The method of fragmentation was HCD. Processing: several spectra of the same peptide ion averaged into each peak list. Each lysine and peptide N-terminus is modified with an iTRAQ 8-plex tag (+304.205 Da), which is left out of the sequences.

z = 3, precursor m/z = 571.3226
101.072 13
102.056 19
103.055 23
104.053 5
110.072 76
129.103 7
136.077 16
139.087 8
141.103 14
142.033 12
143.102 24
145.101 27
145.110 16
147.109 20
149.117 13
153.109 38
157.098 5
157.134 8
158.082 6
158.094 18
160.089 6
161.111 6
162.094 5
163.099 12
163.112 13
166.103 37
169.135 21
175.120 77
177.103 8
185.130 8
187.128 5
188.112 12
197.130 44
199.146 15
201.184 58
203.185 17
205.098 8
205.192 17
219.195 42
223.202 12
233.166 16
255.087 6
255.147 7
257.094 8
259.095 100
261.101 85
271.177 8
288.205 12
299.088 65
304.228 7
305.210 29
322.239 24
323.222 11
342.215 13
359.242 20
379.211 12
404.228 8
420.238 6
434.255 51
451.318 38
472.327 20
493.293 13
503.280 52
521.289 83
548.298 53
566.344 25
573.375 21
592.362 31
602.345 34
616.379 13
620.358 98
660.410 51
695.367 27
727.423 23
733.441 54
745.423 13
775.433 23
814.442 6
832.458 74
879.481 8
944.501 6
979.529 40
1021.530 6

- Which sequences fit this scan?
  ESVLFGDSTLALR
Confidence in the match: confident, 99%

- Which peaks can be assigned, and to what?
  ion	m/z
immonium E	102.06
y(1)-NH3	158.09
y(1)	175.12
y(2)-NH3	271.18
y(2)	288.21
tag ion	305.21
y(3)-NH3	342.22
y(3)	359.24
y(7)-H2O 2+	379.21
b(1)	434.26
y(4)	472.33
a(2)	493.29
b(2)-H2O	503.28
b(2)	521.29
y(5)	573.38
a(3)	592.36
b(3)-H2O	602.35
b(3)	620.36
y(6)	660.41
b(4)	733.44
y(7)	775.43
y(8)-H2O	814.44
y(8)	832.46
y(9)	979.53

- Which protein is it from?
  Tat proofreading chaperone DmsD (dmsD, P69853), residues 95 to 107.

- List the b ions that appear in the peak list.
  b1, b2, b3 and b4.